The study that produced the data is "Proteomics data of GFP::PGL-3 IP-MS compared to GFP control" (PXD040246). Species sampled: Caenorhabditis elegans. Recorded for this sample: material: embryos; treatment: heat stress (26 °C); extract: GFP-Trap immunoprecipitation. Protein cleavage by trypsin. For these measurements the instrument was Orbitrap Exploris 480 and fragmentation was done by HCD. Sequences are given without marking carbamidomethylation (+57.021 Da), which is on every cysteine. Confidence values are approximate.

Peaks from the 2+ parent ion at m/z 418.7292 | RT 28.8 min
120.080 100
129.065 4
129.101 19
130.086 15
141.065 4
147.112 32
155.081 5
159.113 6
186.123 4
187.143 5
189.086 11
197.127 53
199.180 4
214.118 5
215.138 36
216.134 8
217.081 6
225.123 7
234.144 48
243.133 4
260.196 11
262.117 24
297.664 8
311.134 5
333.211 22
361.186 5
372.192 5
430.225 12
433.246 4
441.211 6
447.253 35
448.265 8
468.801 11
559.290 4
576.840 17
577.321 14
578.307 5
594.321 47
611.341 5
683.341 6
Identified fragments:
* 147.112 = y1
* 234.144 = y2
* 333.211 = y3
* 447.253 = y4
* 594.321 = y5
* 297.664 = y5^2
* 243.133 = b2
* 129.101 = y1-H2O
* 130.086 = y1-NH3
* 216.134 = y2-H2O
* 430.225 = y4-NH3
* 225.123 = b2-H2O
* 372.192 = b3-H2O
* 215.138 = a2
* 186.123 = int(NV-CO)
* 214.118 = int(NV)
* 262.117 = int(FN)
* 361.186 = int(FNV)
* 120.080 = immonium F
Call: ELFNVSK
Certainty: confident
Elemental formula: C38H61N9O12
Mass error: -0.1 ppm
Matched intensity: 69%
Bond coverage: 5 of 6
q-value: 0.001
Source protein: Proteasome component Ecm29 N-terminal domain-containing protein (ecps-1, Q18983)
Taxon: Caenorhabditis elegans
Observed mass: 835.444 Da
Order not fixed by the main ion series: E1-L2